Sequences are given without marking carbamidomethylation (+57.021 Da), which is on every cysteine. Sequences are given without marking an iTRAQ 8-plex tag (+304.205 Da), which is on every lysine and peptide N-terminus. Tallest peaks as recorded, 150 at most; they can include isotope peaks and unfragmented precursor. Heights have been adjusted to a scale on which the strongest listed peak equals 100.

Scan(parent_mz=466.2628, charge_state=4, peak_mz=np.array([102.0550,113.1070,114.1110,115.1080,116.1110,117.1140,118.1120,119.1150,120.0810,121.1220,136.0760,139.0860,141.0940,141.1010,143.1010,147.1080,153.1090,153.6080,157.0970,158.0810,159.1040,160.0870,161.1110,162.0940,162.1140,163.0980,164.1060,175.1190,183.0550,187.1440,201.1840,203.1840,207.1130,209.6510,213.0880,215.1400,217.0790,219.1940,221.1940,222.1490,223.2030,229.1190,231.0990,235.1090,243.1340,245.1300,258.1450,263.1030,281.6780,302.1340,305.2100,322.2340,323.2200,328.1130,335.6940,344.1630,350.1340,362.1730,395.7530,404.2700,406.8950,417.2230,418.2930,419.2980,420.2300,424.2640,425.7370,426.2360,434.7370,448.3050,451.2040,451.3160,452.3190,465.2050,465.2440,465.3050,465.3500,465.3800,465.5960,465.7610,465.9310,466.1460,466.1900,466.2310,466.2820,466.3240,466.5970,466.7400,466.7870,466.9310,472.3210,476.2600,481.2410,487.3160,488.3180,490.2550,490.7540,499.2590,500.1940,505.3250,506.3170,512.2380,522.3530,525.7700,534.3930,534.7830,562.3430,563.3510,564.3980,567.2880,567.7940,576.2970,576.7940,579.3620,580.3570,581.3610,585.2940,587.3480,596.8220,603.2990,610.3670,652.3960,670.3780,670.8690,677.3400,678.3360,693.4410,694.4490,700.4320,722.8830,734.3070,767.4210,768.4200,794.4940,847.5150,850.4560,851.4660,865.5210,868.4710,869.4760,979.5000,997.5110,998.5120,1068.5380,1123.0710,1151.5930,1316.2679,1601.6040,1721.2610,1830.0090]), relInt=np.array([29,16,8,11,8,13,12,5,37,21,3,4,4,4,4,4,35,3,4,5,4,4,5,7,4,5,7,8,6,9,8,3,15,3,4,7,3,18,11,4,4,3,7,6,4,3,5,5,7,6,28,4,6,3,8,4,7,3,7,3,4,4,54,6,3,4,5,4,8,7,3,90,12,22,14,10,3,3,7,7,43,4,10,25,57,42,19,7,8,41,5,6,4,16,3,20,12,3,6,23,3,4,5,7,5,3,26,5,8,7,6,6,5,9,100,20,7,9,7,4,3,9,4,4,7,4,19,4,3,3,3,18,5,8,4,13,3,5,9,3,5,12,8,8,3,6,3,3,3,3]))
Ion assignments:
- imm(E), 102.0550
- reporter ion, 113.1070
- reporter ion, 114.1110
- reporter ion, 115.1080
- reporter ion, 116.1110
- reporter ion, 117.1140
- reporter ion, 118.1120
- reporter ion, 119.1150
- reporter ion, 121.1220
- TI-28 internal, 187.1440
- SF-28 internal, 207.1130
- TI internal, 215.1400
- DT internal, 217.0790
- SF internal, 235.1090
- IE internal, 243.1340
- FD internal, 263.1030
- y2-18(2+), 281.6780
- TEA internal, 302.1340
- tag ion, 305.2100
- SFD internal, 350.1340
- b1, 418.2930
- b1 iso1, 419.2980
- y5-18(2+), 424.2640
- y1, 451.3160
- y1 iso1, 452.3190
- b2-18, 487.3160
- b2-18 iso1, 488.3180
- b2, 505.3250
- y2-18, 562.3430
- y2-18 iso1, 563.3510
- y2, 580.3570
- y2 iso1, 581.3610
- y8-18(2+), 596.8220
- b3, 652.3960
- y3, 693.4410
- y3 iso1, 694.4490
- y10(2+), 722.8830
- b4, 767.4210
- b4 iso1, 768.4200
- y4, 794.4940
- y5-18, 847.5150
- b5-18, 850.4560
- b5-18 iso1, 851.4660
- y5, 865.5210
- b5, 868.4710
- b5 iso1, 869.4760
- b6-18, 979.5000
- b6, 997.5110
- b6 iso1, 998.5120
- b7, 1068.5380
- b8-18, 1151.5930
Proposed peptide: LSFDTEATIEK (confidence 99%)
Theoretical neutral mass: 1861.0294 Da
Precursor mass error: -3.9 ppm
Bonds covered: 10 of 10
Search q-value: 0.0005
Protein match: Transaldolase (PTTT1_LOCUS7228, A0A8J9X1Q8)
Position in protein: 27-37
Taxon: Phaeodactylum tricornutum
Residues whose order the peaks leave open: none

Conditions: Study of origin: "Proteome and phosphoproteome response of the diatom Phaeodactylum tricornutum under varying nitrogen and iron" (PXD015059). The sample was obtained from Phaeodactylum tricornutum. Cleavage enzyme: trypsin. Tandem mass spectra were obtained on LTQ Orbitrap Velos.